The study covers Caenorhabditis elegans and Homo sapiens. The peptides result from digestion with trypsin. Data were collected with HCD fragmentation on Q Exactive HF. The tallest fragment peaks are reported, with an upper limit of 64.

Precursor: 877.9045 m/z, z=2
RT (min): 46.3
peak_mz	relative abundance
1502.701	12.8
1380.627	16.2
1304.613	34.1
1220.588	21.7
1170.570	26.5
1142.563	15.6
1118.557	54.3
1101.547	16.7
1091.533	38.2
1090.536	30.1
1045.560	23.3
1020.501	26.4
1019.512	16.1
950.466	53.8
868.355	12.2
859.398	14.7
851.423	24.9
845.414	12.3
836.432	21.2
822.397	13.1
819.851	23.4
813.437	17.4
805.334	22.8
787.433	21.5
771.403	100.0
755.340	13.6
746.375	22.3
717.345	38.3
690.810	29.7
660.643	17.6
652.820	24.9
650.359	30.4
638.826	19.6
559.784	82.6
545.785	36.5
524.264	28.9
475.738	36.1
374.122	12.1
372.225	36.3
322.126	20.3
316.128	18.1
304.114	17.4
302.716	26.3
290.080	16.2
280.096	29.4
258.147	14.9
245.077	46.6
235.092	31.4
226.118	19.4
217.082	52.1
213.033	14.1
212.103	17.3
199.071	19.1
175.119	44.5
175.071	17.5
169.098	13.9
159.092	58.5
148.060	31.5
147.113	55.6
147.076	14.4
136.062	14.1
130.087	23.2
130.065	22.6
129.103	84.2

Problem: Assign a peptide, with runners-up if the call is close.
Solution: KIEAQHENPAWESSE, high

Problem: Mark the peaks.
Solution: 148.060 [y1] | 159.092 [Imm-W] | 217.082 [y2-H2O] | 235.092 [y2] | 304.114 [y3-H2O] | 322.126 [y3] | 475.738 [b8++] | 524.264 [b9++] | 559.784 [b10++] | 652.820 [b11++] | 717.345 [b12++] | 805.334 [y7] | 836.432 [b7] | 950.466 [b8] | 1118.557 [b10] | 1502.701 [b13-H2O]

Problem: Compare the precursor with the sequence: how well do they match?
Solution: The theoretical m/z is 877.9026, which gives an error of +2.1 ppm.

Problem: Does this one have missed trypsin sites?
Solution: The chain stayed uncut after K1, which makes 1.

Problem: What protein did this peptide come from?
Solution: TetraSPanin family (tsp-2, Q95QY8, Caenorhabditis elegans), residues 220 to 234.